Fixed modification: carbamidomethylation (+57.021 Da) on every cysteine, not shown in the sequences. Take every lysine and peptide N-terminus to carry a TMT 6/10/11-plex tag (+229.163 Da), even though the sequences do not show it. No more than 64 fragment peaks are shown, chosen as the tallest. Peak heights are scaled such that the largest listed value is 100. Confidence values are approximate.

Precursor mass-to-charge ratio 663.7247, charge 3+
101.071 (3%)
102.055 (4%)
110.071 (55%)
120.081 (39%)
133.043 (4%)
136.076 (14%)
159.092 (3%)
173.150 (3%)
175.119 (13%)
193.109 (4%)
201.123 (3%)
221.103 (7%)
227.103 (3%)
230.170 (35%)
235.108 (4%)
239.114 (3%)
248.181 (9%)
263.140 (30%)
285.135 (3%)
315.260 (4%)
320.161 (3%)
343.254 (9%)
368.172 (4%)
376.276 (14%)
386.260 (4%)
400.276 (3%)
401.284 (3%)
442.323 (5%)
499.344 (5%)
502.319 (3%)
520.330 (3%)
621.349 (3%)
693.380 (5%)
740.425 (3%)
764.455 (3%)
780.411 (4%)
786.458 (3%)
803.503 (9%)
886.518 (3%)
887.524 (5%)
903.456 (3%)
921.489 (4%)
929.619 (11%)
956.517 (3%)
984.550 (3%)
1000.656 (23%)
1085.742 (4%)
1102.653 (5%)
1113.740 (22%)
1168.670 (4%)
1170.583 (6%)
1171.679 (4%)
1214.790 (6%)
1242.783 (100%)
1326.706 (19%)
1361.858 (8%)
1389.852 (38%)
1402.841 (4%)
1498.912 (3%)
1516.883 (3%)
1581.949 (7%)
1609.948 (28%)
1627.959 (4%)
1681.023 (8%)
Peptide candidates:
#1 KTLQALEFHTVPF [very high]
Chemical formula: C89[13C]8H151N19[15N]2O23
Calculated mass: 1988.1501 Da
Precursor mass error: +1.1 ppm
Protein match: Galectin-3-binding protein (LGALS3BP, Q08380)
Position in protein: 376-388
Organism: Homo sapiens
Precursor neutral mass: 1988.152 Da
Peptide ends: one end was not made by the enzyme
Annotated peaks:
101.071 (3%) imm. Q
102.055 (4%) imm. E
110.071 (55%) imm. H
120.081 (39%) imm. F
133.043 (4%) none
136.076 (14%) none
159.092 (3%) none
173.150 (3%) none
175.119 (13%) none
193.109 (4%) none
201.123 (3%) TV internal
221.103 (7%) HT-H2O internal
227.103 (3%) none
230.170 (35%) cleaved tag
235.108 (4%) none
239.114 (3%) HT internal
248.181 (9%) none
263.140 (30%) y2
285.135 (3%) FH internal
315.260 (4%) none
320.161 (3%) none
343.254 (9%) none
368.172 (4%) none
376.276 (14%) none
386.260 (4%) none
400.276 (3%) none
401.284 (3%) b3++
442.323 (5%) none
499.344 (5%) none
502.319 (3%) none
520.330 (3%) none
621.349 (3%) none
693.380 (5%) none
740.425 (3%) none
764.455 (3%) none
780.411 (4%) none
786.458 (3%) none
803.503 (9%) none
886.518 (3%) none
887.524 (5%) none
903.456 (3%) none
921.489 (4%) none
929.619 (11%) b4
956.517 (3%) none
984.550 (3%) none
1000.656 (23%) b5
1085.742 (4%) a6
1102.653 (5%) none
1113.740 (22%) b6
1168.670 (4%) none
1170.583 (6%) none
1171.679 (4%) none
1214.790 (6%) a7
1242.783 (100%) b7
1326.706 (19%) none
1361.858 (8%) a8
1389.852 (38%) b8
1402.841 (4%) none
1498.912 (3%) none
1516.883 (3%) none
1581.949 (7%) none
1609.948 (28%) b10-H2O
1627.959 (4%) b10
1681.023 (8%) none

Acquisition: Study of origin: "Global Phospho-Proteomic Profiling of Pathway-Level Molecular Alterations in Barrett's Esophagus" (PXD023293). The biological source of the sample is Homo sapiens. The proteins had been digested by trypsin. The instrument in this experiment was Q Exactive HF-X. The peak lists were processed by MaxQuant, which moves fragments of known charge to their 1+ m/z.